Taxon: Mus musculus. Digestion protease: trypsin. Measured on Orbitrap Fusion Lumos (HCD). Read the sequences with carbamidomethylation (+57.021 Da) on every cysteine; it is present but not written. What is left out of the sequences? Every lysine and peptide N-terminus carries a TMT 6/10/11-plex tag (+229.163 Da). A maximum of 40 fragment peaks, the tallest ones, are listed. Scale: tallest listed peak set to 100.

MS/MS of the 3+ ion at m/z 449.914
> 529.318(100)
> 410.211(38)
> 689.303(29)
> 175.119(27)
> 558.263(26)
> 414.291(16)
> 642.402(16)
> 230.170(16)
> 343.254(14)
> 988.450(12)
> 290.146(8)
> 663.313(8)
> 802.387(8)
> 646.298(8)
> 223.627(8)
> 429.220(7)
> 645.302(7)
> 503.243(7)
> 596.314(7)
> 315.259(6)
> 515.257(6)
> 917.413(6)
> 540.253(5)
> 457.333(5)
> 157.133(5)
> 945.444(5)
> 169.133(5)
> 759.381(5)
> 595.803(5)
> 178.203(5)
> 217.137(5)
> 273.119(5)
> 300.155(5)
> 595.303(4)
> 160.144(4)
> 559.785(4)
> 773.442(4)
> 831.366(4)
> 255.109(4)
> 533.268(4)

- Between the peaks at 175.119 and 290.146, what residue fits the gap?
  Gap: 115.027 | Match: aspartate (D) | Residue mass: 115.027

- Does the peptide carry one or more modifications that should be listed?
  Modifications to report: none.

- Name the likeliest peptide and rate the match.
  LADLMERDR - 99%

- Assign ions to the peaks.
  [(529.318, "b3"), (410.211, "y6++"), (689.303, "y5-NH3"), (175.119, "y1"), (558.263, "y4-NH3"), (414.291, "b2"), (642.402, "b4"), (230.170, "cleaved tag"), (343.254, "b1"), (988.450, "y8-NH3"), (290.146, "y2"), (802.387, "y6-NH3"), (223.627, "y3++"), (429.220, "y3-NH3"), (503.243, "y8++"), (315.259, "a1"), (917.413, "y7-NH3"), (273.119, "y2-NH3"), (300.155, "internal ADL"), (773.442, "b5")]

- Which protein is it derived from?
  Aldehyde dehydrogenase 1A1 (Aldh1a1, P24549), residues 92 to 100 (shared; other genes: 1).

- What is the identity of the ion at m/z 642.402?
  The identity of the m/z 642.402 peak is b4: the first 4 residues (LADL), charge 1+.

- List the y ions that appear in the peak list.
  y1, y2, y3, y6 and y8.